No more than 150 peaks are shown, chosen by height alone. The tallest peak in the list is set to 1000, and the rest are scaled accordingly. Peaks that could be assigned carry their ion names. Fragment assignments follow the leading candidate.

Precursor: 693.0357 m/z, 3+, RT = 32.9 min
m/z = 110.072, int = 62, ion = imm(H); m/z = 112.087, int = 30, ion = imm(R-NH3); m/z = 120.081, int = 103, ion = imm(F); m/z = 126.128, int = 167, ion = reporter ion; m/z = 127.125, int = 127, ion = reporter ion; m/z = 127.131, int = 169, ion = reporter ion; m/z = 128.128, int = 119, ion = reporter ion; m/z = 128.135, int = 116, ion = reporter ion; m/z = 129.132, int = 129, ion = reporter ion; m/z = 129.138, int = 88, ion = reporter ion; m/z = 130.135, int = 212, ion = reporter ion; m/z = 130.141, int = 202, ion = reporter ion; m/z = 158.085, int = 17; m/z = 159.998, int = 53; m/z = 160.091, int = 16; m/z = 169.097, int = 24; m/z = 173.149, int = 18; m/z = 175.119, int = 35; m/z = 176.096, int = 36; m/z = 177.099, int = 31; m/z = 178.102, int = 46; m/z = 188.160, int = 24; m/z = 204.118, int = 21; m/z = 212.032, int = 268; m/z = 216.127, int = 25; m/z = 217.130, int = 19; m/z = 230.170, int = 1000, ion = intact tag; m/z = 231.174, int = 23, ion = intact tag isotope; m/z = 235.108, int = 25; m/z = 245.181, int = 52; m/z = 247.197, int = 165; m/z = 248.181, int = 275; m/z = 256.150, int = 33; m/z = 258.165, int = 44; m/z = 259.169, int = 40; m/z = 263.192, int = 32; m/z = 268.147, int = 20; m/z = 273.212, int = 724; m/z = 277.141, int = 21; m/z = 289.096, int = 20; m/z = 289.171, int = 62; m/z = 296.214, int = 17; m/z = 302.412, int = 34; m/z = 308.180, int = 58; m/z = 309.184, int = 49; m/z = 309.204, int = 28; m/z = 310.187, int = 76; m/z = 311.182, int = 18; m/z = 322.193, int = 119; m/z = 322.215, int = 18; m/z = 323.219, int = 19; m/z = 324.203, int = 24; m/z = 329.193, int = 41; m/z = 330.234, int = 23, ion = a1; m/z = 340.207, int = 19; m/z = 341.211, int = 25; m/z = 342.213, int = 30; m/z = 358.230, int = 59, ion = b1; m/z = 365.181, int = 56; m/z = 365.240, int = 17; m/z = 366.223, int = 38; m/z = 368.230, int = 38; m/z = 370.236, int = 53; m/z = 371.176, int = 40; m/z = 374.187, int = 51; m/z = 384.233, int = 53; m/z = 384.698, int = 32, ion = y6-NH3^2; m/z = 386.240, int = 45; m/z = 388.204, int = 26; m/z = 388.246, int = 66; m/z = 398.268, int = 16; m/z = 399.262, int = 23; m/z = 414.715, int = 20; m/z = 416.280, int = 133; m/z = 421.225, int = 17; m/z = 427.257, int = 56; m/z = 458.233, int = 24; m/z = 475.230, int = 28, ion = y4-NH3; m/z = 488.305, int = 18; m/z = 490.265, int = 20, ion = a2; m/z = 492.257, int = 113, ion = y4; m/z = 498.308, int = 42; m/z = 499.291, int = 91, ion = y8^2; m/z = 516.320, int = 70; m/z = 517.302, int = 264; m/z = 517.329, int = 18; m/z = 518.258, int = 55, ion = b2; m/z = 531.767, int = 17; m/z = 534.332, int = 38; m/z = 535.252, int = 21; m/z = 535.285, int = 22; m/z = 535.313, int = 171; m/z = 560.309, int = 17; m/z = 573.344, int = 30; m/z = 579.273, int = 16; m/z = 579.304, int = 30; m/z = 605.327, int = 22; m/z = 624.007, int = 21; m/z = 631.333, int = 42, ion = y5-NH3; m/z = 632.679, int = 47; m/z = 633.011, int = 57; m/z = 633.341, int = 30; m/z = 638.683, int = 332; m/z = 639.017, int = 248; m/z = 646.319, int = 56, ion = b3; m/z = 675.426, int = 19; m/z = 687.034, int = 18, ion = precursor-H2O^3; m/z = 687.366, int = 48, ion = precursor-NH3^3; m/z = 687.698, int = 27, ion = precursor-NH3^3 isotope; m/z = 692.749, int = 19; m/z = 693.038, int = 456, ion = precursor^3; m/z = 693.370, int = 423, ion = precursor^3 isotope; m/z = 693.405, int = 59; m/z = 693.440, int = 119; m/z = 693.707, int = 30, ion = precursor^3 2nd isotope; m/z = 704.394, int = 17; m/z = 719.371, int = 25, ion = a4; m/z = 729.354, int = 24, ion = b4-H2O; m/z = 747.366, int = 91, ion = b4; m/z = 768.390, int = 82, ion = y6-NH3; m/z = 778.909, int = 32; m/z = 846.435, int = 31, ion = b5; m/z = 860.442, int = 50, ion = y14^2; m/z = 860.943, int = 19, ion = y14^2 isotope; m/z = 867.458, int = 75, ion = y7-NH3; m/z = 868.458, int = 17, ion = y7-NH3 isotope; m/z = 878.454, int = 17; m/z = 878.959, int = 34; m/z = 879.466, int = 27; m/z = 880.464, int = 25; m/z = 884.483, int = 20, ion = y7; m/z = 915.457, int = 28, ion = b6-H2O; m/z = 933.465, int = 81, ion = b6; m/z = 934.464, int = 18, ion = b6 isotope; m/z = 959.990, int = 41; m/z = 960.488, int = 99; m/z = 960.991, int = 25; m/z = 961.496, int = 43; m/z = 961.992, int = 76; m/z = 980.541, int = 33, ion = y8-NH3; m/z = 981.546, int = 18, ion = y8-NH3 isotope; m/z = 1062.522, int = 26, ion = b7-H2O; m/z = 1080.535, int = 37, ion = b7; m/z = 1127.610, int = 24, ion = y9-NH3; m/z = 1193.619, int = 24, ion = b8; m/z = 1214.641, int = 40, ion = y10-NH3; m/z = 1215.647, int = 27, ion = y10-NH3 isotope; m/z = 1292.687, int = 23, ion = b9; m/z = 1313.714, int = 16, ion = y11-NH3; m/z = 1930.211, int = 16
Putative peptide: (+229.16)-QC(+57.02)QTVSFIVHRPGRY - 99%
Mods: a TMT 6/10/11-plex tag on the N-terminus and carbamidomethylation on C2; Formula: C89[13C]4H146N27[15N]O24S; Share of listed intensity explained: 46%; Cleavages seen: 10 of 14; Protein match: Ribulose bisphosphate carboxylase small subunit (cbbS, Q31NB2); Taxon: Synechococcus elongatus; Precursor neutral mass: 2076.085 Da

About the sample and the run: The sample comes from Synechococcus elongatus PCC 7942 = FACHB-805. Experimental condition: strain: PCC 7942; method: TMT labelling, nanoLC-MS/MS Q Exactive HF-X, HCD DDA; mixed conditions: uninduced, 2 h induced, 4 h induced degron system (3 replicates each). Protease used: trypsin.